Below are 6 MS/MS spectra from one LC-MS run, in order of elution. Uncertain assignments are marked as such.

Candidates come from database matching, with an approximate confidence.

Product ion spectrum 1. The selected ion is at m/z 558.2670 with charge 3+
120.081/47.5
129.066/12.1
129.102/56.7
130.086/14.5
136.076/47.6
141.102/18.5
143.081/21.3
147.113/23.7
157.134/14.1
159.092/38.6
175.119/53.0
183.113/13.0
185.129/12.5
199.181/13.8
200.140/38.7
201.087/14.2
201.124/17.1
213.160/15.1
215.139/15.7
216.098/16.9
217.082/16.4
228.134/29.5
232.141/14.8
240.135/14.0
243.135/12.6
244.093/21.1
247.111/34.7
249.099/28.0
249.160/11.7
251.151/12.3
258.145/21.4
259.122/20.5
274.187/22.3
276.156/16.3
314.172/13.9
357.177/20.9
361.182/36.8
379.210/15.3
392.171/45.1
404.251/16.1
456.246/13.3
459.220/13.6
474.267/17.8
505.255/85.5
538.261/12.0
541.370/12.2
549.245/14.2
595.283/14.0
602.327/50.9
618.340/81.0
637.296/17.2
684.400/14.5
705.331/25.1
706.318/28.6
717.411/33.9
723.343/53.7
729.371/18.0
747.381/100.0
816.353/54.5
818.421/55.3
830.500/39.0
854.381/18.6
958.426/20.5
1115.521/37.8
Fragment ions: 175.12 is y1, 232.14 is y2, 249.10 is b2-NH3, 314.17 is internal AEI, 379.21 is b3, 392.17 is y3, 505.26 is y4, 595.28 is b5, 618.34 is y5, 705.33 is b6-H2O, 706.32 is b6-NH3, 723.34 is b6, 729.37 is y6-H2O, 747.38 is y6, 818.42 is y7, 854.38 is b7
Possible identities: {"QHISEQMAEILC[Carbamidomethyl]GR picked at isotope +1": "90%"}
Explained intensity: 37%
Bond coverage: 10 of 13
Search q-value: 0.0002

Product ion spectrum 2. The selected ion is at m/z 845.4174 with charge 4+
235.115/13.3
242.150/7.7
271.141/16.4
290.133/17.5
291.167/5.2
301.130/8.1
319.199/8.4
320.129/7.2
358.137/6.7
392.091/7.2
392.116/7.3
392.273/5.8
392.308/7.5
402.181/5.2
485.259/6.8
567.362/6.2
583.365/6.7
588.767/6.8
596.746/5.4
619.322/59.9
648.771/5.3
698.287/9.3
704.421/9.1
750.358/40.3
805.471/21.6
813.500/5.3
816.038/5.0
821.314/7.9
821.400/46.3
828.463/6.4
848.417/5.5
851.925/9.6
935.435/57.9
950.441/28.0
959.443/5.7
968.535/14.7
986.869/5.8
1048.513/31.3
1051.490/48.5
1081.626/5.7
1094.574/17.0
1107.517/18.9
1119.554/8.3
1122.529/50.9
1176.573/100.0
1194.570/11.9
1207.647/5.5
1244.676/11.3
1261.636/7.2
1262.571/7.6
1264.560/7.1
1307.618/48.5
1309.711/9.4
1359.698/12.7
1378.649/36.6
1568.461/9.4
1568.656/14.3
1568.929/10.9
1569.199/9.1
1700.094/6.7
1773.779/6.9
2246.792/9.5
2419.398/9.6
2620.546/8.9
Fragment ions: 290.13 is a2, 567.36 is y5, 588.77 is b10-NH3++, 704.42 is y6, 805.47 is y7, 968.54 is y8, 1048.51 is y18-H2O++, 1081.63 is y9, 1244.68 is y10, 1264.56 is b11, 1359.70 is y11
Possible identities: {"WMSEPHVPTQAIEAVNNNDYLYTHGLLHK picked at isotope +1": "80%", "something else": "20%"}

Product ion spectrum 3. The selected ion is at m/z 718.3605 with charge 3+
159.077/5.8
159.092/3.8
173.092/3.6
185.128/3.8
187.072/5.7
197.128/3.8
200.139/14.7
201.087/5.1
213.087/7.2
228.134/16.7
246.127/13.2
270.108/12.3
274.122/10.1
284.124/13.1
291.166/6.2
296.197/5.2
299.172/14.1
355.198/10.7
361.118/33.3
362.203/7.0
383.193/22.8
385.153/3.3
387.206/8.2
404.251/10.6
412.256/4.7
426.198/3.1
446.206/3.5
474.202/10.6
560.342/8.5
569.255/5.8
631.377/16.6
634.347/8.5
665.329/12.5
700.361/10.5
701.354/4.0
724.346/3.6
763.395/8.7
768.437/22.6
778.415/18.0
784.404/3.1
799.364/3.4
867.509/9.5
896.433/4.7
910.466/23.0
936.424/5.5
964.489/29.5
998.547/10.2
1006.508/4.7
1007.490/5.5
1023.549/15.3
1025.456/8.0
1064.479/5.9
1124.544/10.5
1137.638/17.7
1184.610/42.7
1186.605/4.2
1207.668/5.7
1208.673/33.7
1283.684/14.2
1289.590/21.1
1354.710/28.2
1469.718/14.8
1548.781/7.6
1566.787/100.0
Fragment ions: 159.08 is internal N[Deamidated]A-CO, 173.09 is a2, 187.07 is internal N[Deamidated]A, 201.09 is b2, 213.09 is internal PN[Deamidated], 228.13 is internal AVG, 246.13 is internal C[Carbamidomethyl]L-CO, 274.12 is internal C[Carbamidomethyl]L, 284.12 is internal PN[Deamidated]A, 361.12 is b3, 383.19 is internal PN[Deamidated]AV, 387.21 is internal C[Carbamidomethyl]LL, 404.25 is y4, 446.21 is a4, 474.20 is b4, 560.34 is y6, 569.26 is internal PN[Deamidated]AVGE, 631.38 is y7, 768.44 is y8, 799.36 is b7, 867.51 is y9, 998.55 is y10, 1184.61 is y12, 1283.68 is y13, 1354.71 is y14, 1548.78 is y16-H2O, 1566.79 is y16
Possible identities: {"AEC[Carbamidomethyl]LLPN[Deamidated]AVGEMVHAGVGSIK": "98%"}
Explained intensity: 54%
Bond coverage: 13 of 20
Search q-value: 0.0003

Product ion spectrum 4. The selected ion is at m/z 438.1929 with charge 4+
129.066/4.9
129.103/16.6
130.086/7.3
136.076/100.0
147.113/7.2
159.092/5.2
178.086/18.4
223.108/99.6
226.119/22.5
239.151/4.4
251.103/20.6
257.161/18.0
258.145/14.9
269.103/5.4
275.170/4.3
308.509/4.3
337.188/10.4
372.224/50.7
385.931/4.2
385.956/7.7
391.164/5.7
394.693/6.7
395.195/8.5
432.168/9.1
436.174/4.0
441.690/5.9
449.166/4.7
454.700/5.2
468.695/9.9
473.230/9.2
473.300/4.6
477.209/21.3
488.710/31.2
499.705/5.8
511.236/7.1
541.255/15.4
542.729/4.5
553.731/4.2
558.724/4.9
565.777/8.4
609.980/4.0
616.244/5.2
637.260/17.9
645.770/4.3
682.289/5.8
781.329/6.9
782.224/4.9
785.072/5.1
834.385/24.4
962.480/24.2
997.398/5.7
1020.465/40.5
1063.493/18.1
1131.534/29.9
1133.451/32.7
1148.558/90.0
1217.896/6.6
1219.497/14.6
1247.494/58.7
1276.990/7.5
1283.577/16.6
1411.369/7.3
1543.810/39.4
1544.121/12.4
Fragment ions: 129.10 is y1-H2O, 130.09 is y1-NH3, 136.08 is imm(Y), 147.11 is y1, 223.11 is a2, 226.12 is internal PQ, 251.10 is b2, 257.16 is y2-H2O, 258.15 is y2-NH3, 275.17 is y2, 372.22 is y3, 449.17 is b4-H2O, 541.26 is y9++, 1063.49 is y9-H2O, 1133.45 is b10, 1219.50 is a11, 1247.49 is b11, 1283.58 is y11
Possible identities: {"SYTDAMAILENMPQK with a calcium ion in place of two protons (+37.947 Da) (unlocalised)": "90%"}

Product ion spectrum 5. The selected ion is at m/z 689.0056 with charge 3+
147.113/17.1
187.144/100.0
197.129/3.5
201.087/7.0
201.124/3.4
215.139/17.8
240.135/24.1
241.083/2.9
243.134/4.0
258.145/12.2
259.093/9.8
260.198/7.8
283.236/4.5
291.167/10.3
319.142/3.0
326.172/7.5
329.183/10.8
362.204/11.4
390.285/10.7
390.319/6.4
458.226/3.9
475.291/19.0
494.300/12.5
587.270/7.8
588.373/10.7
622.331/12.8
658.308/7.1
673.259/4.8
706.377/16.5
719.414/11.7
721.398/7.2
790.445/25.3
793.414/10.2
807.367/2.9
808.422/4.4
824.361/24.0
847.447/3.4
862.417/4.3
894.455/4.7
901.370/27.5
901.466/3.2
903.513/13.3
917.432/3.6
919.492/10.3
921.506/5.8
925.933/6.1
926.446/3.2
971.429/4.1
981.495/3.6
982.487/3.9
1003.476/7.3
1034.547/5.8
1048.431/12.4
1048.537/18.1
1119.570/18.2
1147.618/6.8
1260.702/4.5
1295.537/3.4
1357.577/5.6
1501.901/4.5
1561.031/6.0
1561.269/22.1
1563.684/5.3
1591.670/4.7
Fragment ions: 147.11 is y1, 187.14 is a2, 197.13 is b2-H2O, 215.14 is b2, 260.20 is y2, 494.30 is y4, 706.38 is y6, 793.41 is y7, 824.36 is b7, 894.46 is y8, 917.43 is y16-NH3++, 925.93 is y16++, 971.43 is b8, 981.50 is y9, 982.49 is y17++
Possible identities: {"TIEELTDFLSTSPDSFIK, carrying a sodium ion in place of a proton (+21.982 Da) at an undetermined site": "90%"}

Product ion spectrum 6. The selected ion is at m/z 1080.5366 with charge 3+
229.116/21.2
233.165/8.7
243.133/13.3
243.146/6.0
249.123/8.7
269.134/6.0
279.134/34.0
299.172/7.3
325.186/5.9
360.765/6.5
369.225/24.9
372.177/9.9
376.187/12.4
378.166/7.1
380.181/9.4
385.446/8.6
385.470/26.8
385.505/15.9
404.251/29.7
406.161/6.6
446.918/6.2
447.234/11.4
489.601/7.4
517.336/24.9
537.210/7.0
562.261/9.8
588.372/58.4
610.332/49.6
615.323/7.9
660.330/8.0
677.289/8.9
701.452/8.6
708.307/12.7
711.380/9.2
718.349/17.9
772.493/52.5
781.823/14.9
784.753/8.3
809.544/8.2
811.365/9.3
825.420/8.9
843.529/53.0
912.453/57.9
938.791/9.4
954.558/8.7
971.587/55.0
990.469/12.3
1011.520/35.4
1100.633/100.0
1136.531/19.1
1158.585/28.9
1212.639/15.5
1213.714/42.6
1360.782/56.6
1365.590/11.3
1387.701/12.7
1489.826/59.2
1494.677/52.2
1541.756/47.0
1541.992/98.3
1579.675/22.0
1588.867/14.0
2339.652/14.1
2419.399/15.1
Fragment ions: 243.13 is internal LE, 243.15 is internal NK, 376.19 is internal VEF, 404.25 is y4, 517.34 is y5, 588.37 is y6, 701.45 is y7, 718.35 is b6, 772.49 is y8, 781.82 is b15-NH3++, 843.53 is y9, 954.56 is y10-NH3, 971.59 is y10, 990.47 is b9, 1100.63 is y11, 1213.71 is y12, 1360.78 is y13, 1489.83 is y14, 1579.68 is b15
Possible identities: {"AQNKFENGTSDNSN[Deamidated]AAVEFLEQAAIALSAVK picked at isotope +1": "40%", "AQNKFENGTSDN[Deamidated]SNAAVEFLEQAAIALSAVK picked at isotope +1": "35%", "AQNKFEN[Deamidated]GTSDNSNAAVEFLEQAAIALSAVK picked at isotope +1": "10%"}

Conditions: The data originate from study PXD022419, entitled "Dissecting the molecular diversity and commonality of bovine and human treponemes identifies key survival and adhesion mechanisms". The sample: organism: Treponema phagedenis; material: cell pellet. Peptides were produced with trypsin as the protease. The experiment used Q Exactive as its mass spectrometer.